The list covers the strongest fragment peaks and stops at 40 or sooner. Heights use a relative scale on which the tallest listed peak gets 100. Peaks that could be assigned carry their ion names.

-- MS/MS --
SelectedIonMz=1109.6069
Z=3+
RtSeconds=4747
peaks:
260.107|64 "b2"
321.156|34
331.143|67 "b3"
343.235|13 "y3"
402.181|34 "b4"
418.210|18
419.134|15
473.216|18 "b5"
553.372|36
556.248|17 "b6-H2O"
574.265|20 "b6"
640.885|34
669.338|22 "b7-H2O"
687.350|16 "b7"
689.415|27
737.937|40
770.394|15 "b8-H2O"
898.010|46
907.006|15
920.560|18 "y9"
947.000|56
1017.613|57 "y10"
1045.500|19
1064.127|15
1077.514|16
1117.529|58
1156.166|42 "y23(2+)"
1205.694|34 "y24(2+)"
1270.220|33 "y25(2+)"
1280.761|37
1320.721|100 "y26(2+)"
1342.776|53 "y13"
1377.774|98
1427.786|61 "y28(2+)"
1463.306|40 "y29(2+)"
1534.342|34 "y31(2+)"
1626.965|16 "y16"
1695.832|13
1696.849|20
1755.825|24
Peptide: MQAAATLTEVANGIESLGVKPDLPPPPSKAPVK (fairly confident)
Modified residues: none; Error: +1.0 ppm; Intensity explained: 56%; Source protein: Host cell factor 1 (Hcfc1, Q61191); Residues: 1785-1817; Organism: Mus musculus; Neutral mass: 3325.799 Da; Order not fixed by the main ion series: M1-Q2, A11-L17, G18-K20, P21-L23, P25-A30, P31-K33

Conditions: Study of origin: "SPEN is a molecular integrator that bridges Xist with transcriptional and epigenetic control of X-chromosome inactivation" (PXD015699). Sample source (organism): Mus musculus. Conditions of this sample: material: nuclear extract; extract: GFP-trap immunoprecipitate. The proteins underwent trypsin digestion. Which instrument and fragmentation? Q Exactive HF-X and HCD.